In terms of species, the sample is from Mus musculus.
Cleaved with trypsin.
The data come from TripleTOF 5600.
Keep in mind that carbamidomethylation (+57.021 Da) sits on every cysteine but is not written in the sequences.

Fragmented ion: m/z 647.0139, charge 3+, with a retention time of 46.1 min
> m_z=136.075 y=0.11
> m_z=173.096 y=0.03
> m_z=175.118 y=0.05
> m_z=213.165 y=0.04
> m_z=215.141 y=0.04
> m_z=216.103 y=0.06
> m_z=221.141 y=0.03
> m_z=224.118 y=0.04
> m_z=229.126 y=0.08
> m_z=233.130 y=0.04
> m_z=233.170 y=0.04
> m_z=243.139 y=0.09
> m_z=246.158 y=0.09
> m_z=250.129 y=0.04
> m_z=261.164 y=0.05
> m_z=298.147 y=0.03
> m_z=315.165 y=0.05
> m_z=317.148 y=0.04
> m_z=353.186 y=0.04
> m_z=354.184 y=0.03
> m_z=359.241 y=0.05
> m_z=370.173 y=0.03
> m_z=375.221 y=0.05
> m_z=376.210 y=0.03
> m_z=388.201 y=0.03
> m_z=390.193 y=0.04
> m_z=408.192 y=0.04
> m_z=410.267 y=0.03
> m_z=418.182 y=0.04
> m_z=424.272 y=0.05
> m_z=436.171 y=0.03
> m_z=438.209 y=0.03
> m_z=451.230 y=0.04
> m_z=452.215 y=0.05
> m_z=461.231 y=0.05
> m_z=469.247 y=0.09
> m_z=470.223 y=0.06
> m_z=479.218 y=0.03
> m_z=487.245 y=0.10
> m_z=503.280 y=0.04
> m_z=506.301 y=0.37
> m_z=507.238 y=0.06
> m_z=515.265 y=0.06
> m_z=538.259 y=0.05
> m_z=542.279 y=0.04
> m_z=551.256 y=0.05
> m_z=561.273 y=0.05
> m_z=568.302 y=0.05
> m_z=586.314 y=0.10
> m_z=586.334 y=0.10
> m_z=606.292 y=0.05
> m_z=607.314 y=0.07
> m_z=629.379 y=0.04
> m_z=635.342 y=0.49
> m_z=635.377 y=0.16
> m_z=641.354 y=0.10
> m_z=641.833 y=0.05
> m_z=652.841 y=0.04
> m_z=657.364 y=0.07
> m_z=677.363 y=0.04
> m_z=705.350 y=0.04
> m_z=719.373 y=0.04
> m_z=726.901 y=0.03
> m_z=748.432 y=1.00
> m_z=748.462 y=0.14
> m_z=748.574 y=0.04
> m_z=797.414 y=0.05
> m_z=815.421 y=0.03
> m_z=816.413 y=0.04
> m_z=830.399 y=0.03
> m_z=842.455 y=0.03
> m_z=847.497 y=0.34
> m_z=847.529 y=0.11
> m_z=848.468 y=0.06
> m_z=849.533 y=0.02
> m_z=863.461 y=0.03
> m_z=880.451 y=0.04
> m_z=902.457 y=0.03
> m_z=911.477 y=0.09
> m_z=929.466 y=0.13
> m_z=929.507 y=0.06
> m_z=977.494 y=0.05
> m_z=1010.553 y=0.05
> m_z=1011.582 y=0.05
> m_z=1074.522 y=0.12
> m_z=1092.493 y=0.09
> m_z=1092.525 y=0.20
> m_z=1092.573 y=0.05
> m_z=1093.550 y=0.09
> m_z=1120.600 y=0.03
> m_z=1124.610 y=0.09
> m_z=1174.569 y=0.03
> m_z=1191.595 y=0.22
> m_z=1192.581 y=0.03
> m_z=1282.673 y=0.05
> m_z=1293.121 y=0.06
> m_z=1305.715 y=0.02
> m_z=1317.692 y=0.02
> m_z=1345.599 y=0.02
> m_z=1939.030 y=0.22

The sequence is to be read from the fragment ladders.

Precursor at m/z 647.0139 and 3+, hence neutral mass 1938.020 Da.

y series read C-terminus first; origin at water plus a proton (19.018):
y1 175.118: +156.100 = R
y2 246.158: +71.040 = A
y3 359.241: +113.083 = L/I
y4 506.301: +147.060 = F
y5 635.342: +129.041 = E
y6 748.432: +113.090 = L/I
y7 847.497: +99.065 = V
y8 1010.553: +163.056 = Y
y9 1124.610: +114.057 = N
y11 1282.673: +158.063 = tentatively A + S, or G + T, order unknown
Interval from the last y ion to the full peptide (MH+): 656.35 = an unread stretch

b series (read from the N-terminus; start 1.007, a proton):
b? 487.245: +486.238 = an unread stretch
b? 586.314: +99.069 = V
b? 657.364: +71.050 = A
b? 815.421: +158.057 = tentatively A + S, or G + T, order unknown
b? 929.466: +114.045 = N
b? 1092.525: +163.059 = Y
b? 1191.595: +99.070 = V

Together the steps give (486.238 Da)VA(158.057 Da)NYVLEFLAR, with each open stretch written as its mass. L stands for leucine or isoleucine, which have the same mass.

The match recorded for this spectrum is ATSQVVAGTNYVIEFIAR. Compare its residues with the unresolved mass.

Gap 486.238 -> ATSQV (486.244)
Gap 158.057 -> GT (158.069)
Peptide mass: 1938.021 Da (calculated).

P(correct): 99%
What each peak is: y1 175.118, y2 246.158, y3 359.241, y4 506.301, y5 635.342, y6 748.432, y7 847.497, y8 1010.553, y9 1124.610, y11 1282.673, y11++ 641.833, y12++ 677.363, y13++ 726.901, b5 487.245, b6 586.314, b7 657.364, b9 815.421, b10 929.466, b11 1092.525, b12 1191.595, y2-NH3 229.126, b4-H2O 370.173, b5-H2O 469.247, b5-NH3 470.223, b6-H2O 568.302, b9-H2O 797.414, b11-H2O 1074.522, b12-NH3 1174.569, p 1939.030, int(SQV) 315.165, imm. Y 136.075